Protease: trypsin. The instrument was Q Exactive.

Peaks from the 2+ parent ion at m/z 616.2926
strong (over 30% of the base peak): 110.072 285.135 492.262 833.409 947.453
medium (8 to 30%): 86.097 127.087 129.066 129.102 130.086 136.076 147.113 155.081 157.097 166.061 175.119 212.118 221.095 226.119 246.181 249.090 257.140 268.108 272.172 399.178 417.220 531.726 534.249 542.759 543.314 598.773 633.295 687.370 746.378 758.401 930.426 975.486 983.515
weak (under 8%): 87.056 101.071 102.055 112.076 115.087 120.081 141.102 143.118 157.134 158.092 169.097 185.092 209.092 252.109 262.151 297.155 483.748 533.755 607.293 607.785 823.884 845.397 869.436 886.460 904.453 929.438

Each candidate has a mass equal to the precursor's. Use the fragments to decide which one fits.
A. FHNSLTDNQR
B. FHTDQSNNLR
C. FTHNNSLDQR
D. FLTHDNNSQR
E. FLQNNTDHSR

A.

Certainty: 99%
Peak identities: 285.135 -> b2; 947.453 -> y8; 110.072 -> imm. H; 833.409 -> y7; 417.220 -> y3; 257.140 -> a2; 542.759 -> y9^2; 175.119 -> y1; 633.295 -> y5; 86.097 -> imm. L/I; 930.426 -> y8-NH3; 399.178 -> b3; 746.378 -> y6; 534.249 -> y9-NH3^2; 120.081 -> imm. F; 607.293 -> precursor-H2O^2; 533.755 -> y9-H2O^2; 252.109 -> internal HN; 101.071 -> imm. Q; 158.092 -> y1-NH3; 607.785 -> precursor-NH3^2; 87.056 -> imm. N; 929.438 -> y8-H2O